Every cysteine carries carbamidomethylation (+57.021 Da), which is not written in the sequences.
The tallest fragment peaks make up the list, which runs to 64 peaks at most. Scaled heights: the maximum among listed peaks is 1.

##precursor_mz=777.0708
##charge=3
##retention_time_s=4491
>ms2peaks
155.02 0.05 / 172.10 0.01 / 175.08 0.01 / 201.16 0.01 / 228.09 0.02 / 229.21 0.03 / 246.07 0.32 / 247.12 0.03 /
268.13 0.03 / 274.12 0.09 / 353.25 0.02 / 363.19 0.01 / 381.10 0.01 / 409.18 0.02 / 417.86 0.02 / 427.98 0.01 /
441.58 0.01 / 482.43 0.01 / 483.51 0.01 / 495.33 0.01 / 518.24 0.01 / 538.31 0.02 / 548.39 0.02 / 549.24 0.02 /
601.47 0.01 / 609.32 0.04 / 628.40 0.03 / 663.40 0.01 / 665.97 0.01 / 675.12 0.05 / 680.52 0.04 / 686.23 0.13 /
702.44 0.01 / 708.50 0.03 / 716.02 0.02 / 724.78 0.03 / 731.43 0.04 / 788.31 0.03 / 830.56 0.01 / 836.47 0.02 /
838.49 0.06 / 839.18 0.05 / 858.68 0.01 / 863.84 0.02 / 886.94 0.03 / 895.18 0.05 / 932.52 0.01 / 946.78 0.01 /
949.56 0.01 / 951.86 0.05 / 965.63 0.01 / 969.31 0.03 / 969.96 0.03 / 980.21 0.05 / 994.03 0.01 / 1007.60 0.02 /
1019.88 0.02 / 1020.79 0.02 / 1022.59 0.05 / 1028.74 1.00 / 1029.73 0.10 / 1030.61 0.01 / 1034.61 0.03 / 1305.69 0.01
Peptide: CIPGLLTLRPADANEVAEAYR, almost certain
PTMs: only the fixed ones
Chemical formula: C101H165N29O32S
Matched intensity: 62%
Bond coverage: 9 of 20
Source protein: Transketolase (tkt, A0AAX3WE77)
Species: Methylorubrum extorquens
Assigned peaks: y5 609.32, y6 708.50, y9 1022.59, y13^2+ 731.43, y14^2+ 788.31, y15^2+ 838.49, y16^2+ 895.18, y18^2+ 980.21, y19^2+ 1028.74, y19^3+ 686.23, b2 274.12, a2 246.07

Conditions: The sample material stems from Methylorubrum extorquens PA1. Proteins were proteolysed with trypsin. Note that the data were acquired on Orbitrap Fusion with HCD fragmentation. Fragment tolerance: 0.5 m/z.